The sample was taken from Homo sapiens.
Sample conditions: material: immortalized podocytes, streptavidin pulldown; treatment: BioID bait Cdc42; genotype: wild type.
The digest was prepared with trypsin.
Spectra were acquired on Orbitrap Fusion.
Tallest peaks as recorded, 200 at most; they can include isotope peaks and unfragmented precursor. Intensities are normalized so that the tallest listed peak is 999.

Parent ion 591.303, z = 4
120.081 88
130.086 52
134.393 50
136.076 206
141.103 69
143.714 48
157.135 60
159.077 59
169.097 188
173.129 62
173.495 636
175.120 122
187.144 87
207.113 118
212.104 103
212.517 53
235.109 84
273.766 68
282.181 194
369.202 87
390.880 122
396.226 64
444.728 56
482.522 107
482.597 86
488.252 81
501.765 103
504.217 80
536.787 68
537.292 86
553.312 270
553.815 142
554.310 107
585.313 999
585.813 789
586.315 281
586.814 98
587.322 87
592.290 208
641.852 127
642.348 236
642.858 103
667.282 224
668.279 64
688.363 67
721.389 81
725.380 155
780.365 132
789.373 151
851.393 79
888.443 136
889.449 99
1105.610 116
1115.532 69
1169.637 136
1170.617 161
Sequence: YAIC(cm)SALAASALPALVM(ox)SK(cm)GHR (medium)
Precursor neutral mass: 2361.183 Da
Labelled peaks:
y1: 175.120
y3: 369.202
y6: 789.373
y7: 888.443
y7^2+: 444.728
y9^2+: 536.787
y10^2+: 585.313
y11^2+: 641.852
b2: 235.109
b6: 667.282
b7: 780.365
y4-18: 537.292
y10-64^2+: 553.312
a2: 207.113
internal PA-28: 141.103
internal SA: 159.077
internal PA: 169.097
internal ALP: 282.181
immonium Y: 136.076
y10-64^2+ isotope: 553.815
y10^2+ isotope: 585.813
y10^2+ 2nd isotope: 586.315
y10^2+ 3rd isotope: 586.814
y7 isotope: 889.449